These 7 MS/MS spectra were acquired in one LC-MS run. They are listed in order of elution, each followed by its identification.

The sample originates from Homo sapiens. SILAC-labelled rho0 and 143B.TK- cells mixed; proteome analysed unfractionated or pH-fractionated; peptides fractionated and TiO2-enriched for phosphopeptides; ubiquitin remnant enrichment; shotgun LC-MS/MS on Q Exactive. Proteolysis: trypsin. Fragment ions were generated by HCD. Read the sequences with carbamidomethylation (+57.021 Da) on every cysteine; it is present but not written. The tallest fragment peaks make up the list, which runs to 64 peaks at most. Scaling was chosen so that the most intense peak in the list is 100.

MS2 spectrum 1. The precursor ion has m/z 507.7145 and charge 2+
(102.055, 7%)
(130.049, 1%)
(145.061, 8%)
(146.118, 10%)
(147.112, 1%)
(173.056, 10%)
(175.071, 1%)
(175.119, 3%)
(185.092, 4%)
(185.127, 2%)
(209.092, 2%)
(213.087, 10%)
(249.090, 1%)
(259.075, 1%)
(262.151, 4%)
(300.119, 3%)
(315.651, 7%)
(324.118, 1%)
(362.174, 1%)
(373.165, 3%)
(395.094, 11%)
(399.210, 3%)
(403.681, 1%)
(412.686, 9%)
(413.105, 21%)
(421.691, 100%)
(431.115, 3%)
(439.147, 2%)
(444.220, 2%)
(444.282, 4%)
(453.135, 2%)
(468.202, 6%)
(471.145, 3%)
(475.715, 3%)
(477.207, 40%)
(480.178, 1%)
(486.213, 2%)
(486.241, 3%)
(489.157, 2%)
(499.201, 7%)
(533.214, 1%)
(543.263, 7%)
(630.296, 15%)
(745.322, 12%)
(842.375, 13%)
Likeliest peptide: (carb)-EPDSGSHSR, 0.99
Interpreted peaks: 175.119 = y1 | 262.151 = y2 | 399.210 = y3 | 486.241 = y4 | 543.263 = y5 | 630.296 = y6 | 315.651 = y6^2 | 745.322 = y7 | 373.165 = y7^2 | 842.375 = y8 | 421.691 = y8^2 | 173.056 = b1 | 412.686 = y8-18^2 | 145.061 = a1 | 499.201 = prec-17^2 | 185.092 = int PD-28 | 213.087 = int PD | 300.119 = int PDS | 102.055 = imm E

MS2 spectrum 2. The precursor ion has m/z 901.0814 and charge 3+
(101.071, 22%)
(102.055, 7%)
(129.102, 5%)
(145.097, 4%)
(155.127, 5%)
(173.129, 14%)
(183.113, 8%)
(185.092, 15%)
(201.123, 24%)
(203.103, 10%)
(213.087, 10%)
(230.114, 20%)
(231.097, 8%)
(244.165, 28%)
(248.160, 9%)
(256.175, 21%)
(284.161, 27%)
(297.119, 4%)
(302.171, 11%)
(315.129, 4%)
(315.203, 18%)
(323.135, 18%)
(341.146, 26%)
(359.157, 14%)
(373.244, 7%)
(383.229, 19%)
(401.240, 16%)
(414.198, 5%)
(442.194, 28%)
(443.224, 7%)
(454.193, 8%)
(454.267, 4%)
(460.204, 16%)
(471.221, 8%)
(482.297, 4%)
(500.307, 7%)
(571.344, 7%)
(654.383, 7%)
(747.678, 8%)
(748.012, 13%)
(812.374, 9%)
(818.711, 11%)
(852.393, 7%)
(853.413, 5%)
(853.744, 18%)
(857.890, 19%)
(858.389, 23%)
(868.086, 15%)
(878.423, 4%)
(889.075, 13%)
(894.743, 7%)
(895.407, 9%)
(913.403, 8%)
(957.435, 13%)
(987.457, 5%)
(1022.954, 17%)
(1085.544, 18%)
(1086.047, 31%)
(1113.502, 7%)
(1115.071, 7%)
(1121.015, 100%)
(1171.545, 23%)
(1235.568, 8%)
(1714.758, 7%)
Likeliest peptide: ETQTPVMAQPKEDEEEDDDVVAPK via the M+1 peak, 0.90
Interpreted peaks: 244.165 = y2 | 315.203 = y3 | 987.457 = y9 | 1714.758 = y15 | 857.890 = y15^2 | 957.435 = y17^2 | 1022.954 = y18^2 | 1121.015 = y20^2 | 1171.545 = y21^2 | 1235.568 = y22^2 | 231.097 = b2 | 359.157 = b3 | 460.204 = b4 | 129.102 = y1-18 | 213.087 = b2-18 | 341.146 = b3-18 | 442.194 = b4-18 | 102.055 = a1 | 203.103 = a2 | 894.743 = prec-18^3 | 230.114 = int TQ | 101.071 = imm Q | 858.389 = y15^2 isotope

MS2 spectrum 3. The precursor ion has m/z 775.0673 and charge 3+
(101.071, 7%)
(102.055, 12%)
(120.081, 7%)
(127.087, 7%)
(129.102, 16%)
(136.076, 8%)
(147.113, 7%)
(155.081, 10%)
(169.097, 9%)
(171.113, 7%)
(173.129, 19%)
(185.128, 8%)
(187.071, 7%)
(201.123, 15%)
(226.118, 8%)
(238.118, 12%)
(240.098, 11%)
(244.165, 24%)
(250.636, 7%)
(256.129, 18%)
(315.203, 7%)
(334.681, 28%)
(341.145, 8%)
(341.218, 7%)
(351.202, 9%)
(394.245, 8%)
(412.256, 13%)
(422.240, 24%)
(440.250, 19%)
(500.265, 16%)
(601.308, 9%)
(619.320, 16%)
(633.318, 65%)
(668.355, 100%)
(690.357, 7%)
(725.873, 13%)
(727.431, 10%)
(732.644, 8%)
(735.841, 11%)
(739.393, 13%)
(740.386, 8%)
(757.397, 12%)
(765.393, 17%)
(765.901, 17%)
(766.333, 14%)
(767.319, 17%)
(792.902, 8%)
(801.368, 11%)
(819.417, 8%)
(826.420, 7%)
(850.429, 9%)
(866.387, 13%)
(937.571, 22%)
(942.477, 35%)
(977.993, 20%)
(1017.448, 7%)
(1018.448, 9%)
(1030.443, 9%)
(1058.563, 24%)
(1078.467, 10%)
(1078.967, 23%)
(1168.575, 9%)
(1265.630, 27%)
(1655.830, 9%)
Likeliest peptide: GPTLAPSPHSLPPASSSAPAPPMR, 0.90
Interpreted peaks: 500.265 = y4 | 250.636 = y4^2 | 668.355 = y6 | 334.681 = y6^2 | 739.393 = y7 | 826.420 = y8 | 1168.575 = y12 | 1265.630 = y13 | 633.318 = y13^2 | 850.429 = y17^2 | 942.477 = y19^2 | 977.993 = y20^2 | 155.081 = b2 | 256.129 = b3 | 440.250 = b5 | 1058.563 = b11 | 792.902 = b17^2 | 1655.830 = b18 | 238.118 = b3-18 | 351.202 = b4-18 | 422.240 = b5-18 | 740.386 = b16-18^2 | 819.417 = b18-18^2 | 127.087 = a2 | 412.256 = a5 | 169.097 = int AP | 173.129 = int SL-28 | 185.128 = int LA | 201.123 = int SL | 619.320 = int PSPHSL

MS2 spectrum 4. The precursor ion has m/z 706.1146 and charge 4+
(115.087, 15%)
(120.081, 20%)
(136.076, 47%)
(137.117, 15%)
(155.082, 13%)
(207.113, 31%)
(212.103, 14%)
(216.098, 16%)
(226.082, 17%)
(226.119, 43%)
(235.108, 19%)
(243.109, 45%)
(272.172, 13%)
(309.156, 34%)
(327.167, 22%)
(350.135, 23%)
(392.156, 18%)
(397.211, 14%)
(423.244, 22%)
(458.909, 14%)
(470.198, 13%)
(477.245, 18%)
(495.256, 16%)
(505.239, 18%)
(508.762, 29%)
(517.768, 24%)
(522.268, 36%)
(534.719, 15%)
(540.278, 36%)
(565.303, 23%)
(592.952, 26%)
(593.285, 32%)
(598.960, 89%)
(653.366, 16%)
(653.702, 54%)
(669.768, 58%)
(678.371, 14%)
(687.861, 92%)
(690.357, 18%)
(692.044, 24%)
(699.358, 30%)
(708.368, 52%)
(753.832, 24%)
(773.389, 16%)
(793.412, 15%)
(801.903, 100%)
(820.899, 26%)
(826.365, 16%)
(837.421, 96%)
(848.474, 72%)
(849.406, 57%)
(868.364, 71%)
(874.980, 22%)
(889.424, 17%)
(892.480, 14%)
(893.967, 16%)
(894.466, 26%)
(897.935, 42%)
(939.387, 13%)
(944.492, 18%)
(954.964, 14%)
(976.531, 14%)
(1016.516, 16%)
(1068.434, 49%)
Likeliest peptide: QNPSLPAPQTLAGGNPETAQPHAGTLPR via the M+1 peak, 0.90
Interpreted peaks: 272.172 = y2 | 848.474 = y8 | 976.531 = y9 | 687.861 = y13^2 | 458.909 = y13^3 | 773.389 = y15^2 | 801.903 = y16^2 | 837.421 = y17^2 | 893.967 = y18^2 | 944.492 = y19^2 | 243.109 = b2 | 540.278 = b5 | 708.368 = b7 | 226.082 = b2-17 | 522.268 = b5-18 | 690.357 = b7-18 | 1016.516 = b10-18 | 309.156 = int PQT-18 | 327.167 = int PQT | 495.256 = int PAPQT | 894.466 = y18^2 isotope

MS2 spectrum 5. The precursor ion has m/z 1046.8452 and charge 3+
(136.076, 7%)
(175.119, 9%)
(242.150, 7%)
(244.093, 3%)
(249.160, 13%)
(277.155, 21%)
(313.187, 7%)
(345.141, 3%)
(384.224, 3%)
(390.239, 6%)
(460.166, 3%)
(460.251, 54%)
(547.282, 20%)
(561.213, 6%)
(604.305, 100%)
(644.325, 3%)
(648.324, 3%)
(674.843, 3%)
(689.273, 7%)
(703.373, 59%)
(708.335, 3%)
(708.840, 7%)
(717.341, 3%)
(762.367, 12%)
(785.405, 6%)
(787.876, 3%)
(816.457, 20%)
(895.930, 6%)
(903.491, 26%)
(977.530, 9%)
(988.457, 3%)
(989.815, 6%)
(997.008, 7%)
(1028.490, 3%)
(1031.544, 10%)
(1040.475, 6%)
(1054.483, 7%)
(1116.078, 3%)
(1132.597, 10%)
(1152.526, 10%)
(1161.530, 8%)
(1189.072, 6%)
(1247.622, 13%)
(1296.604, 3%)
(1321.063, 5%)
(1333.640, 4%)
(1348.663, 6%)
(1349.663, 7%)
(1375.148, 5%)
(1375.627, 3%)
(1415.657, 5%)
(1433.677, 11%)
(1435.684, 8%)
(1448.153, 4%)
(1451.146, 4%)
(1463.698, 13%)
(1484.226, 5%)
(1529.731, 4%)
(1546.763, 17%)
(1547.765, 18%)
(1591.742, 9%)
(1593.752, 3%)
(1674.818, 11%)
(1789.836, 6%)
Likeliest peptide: IYLEENPEKSETIQDTDTQSLVGSPSTR via the M+1 peak, 0.90
Interpreted peaks: 175.119 = y1 | 460.251 = y4 | 547.282 = y5 | 604.305 = y6 | 703.373 = y7 | 816.457 = y8 | 903.491 = y9 | 1031.544 = y10 | 1132.597 = y11 | 1247.622 = y12 | 1348.663 = y13 | 674.843 = y13^2 | 1463.698 = y14 | 1591.742 = y15 | 277.155 = b2 | 390.239 = b3 | 648.324 = b5 | 762.367 = b6 | 988.457 = b8 | 1433.677 = b12 | 717.341 = b12^2 | 1546.763 = b13 | 1674.818 = b14 | 1789.836 = b15 | 1161.530 = b20^2 | 787.876 = y15-17^2 | 1415.657 = b12-18 | 708.335 = b12-18^2 | 1529.731 = b13-17 | 1152.526 = b20-18^2 | 249.160 = a2 | 242.150 = int IQ | 244.093 = int EN | 345.141 = int QDT | 460.166 = int QDTD | 136.076 = imm Y | 708.840 = b12-18^2 isotope | 1349.663 = y13 isotope | 1547.765 = b13 isotope

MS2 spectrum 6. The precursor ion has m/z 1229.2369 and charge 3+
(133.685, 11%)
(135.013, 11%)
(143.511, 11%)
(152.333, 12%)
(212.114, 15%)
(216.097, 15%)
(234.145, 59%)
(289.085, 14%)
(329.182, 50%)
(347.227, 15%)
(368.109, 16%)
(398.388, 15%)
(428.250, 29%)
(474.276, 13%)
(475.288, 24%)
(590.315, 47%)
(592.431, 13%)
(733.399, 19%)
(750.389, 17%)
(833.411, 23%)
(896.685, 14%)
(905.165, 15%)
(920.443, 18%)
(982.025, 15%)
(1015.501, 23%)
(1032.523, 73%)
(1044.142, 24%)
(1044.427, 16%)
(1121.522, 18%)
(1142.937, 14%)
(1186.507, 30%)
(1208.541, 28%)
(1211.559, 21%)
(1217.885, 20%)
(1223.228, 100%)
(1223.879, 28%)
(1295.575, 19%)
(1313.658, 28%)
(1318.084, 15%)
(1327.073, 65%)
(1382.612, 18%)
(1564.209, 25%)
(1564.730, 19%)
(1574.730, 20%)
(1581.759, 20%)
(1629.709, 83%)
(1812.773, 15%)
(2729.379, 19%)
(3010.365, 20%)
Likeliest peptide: QSLVPAHPMAPPSPSTTSSNNNSSSSSNSGWDQLSK via the M+1 peak, 0.85 / something else, 0.15
Interpreted peaks: 234.145 = y2 | 347.227 = y3 | 475.288 = y4 | 590.315 = y5 | 833.411 = y7 | 920.443 = y8 | 1121.522 = y10 | 1208.541 = y11 | 1295.575 = y12 | 1382.612 = y13 | 1186.507 = y23^2 | 1327.073 = y26^2 | 216.097 = b2 | 329.182 = b3 | 428.250 = b4 | 733.399 = b7 | 1032.523 = b10 | 1313.658 = b13 | 1318.084 = y26-18^2 | 1015.501 = b10-17 | 1581.759 = b16-17 | 1223.228 = prec-17^3

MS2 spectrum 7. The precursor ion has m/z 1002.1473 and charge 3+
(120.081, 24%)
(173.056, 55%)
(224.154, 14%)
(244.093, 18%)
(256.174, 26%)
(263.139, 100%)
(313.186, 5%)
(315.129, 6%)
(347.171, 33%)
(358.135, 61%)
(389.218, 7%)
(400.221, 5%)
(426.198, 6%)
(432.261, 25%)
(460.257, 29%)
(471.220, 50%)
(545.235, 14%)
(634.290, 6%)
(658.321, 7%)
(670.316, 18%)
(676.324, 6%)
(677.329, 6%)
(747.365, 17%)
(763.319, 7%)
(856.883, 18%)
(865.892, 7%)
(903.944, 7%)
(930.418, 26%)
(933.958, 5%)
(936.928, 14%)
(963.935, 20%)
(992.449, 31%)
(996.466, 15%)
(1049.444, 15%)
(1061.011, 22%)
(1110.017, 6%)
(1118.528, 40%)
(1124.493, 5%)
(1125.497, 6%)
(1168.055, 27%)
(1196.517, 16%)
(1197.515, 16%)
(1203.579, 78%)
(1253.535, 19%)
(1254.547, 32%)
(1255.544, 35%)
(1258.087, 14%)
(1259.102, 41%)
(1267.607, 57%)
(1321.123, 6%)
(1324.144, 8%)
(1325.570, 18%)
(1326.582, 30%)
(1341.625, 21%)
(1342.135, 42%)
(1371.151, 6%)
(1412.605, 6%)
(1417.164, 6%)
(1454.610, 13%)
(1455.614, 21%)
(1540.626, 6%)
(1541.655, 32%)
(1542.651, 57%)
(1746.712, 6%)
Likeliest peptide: (carb)-EANIQAVDSEVGLTKEDTQEKLGEDDK, 0.90
Interpreted peaks: 1061.011 = y19^2 | 1118.528 = y20^2 | 1168.055 = y21^2 | 1203.579 = y22^2 | 1267.607 = y23^2 | 1324.144 = y24^2 | 173.056 = b1 | 244.093 = b2 | 358.135 = b3 | 471.220 = b4 | 670.316 = b6 | 1110.017 = y20-17^2 | 1259.102 = y23-17^2 | 996.466 = prec-17^3 | 313.186 = int IQA